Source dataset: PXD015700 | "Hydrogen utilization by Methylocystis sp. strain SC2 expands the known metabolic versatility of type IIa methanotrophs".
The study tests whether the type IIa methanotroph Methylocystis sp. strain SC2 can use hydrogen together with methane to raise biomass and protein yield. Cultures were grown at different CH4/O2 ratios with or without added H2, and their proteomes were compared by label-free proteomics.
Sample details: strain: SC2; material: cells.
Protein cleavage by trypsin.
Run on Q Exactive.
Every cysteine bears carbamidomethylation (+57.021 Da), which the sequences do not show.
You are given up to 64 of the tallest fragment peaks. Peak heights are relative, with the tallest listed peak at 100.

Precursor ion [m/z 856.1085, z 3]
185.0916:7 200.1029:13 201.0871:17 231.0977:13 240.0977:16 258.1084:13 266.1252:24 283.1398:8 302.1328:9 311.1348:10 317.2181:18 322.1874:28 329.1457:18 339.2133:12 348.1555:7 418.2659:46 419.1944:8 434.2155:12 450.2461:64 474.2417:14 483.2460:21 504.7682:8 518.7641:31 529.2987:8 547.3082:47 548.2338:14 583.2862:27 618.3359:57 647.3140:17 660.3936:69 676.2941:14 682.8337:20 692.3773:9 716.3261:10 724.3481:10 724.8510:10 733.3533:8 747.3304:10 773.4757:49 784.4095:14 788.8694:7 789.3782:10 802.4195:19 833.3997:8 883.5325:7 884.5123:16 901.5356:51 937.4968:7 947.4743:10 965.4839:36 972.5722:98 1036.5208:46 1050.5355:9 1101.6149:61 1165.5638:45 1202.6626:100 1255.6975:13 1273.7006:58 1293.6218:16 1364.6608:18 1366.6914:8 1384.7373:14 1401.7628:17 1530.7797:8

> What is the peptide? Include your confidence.
AIHQPAPSYAEQATEAQILETGIK
Confidence: confident

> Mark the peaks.
1202.6626 y11+
972.5722 y9+
660.3936 y6+
450.2461 b4+
1101.6149 y10+
1273.7006 y12+
618.3359 b6+
901.5356 y8+
773.4757 y7+
418.2659 y4+
1036.5208 b10+
1165.5638 b11+
965.4839 b9+
518.7641 b10++
322.1874 b3+
583.2862 b11++
266.1252 HQ internal
483.2460 b9++
682.8337 b13++
802.4195 b8+
1364.6608 b13+
329.1457 AEQ internal
317.2181 y3+
647.3140 b12++
1401.7628 y13+
201.0871 AE internal
884.5123 y8-NH3+
1293.6218 b12+
240.0977 EQ-H2O internal
548.2338 PSYAE internal
784.4095 b8-H2O+
1384.7373 y13-NH3+
676.2941 PSYAEQ internal
474.2417 b9-H2O++
200.1029 QA internal
1255.6975 y12-H2O+
258.1084 EQ internal
231.0977 TE internal
434.2155 HQPA internal
789.3782 b15-H2O++ isotope
724.8510 b14-NH3++
947.4743 b9-H2O+
311.1348 AEQ-H2O internal
724.3481 b14-H2O++
692.3773 y13-H2O++
1050.5355 y20-NH3++
302.1328 ATE internal
833.3997 b16++
419.1944 APSY internal
733.3533 b14++
348.1555 PSY internal
883.5325 y8-H2O+
185.0916 PS internal
788.8694 b15-H2O++

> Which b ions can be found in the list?
b3, b4, b6, b8, b9, b10, b11, b12, b13, b14 and b16.

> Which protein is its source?
ATP synthase subunit beta (atpD, A0A9W6GXF4, Methylocystis echinoides), residues 112 to 135; number of other genes with the same peptide: 1.

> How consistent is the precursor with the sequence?
Since the calculated m/z is 856.1098, the error works out to -1.5 ppm.

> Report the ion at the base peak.
Ion y11+ is the peak at m/z 1202.6626: the last 11 residues (TEAQILETGIK), charge 1+.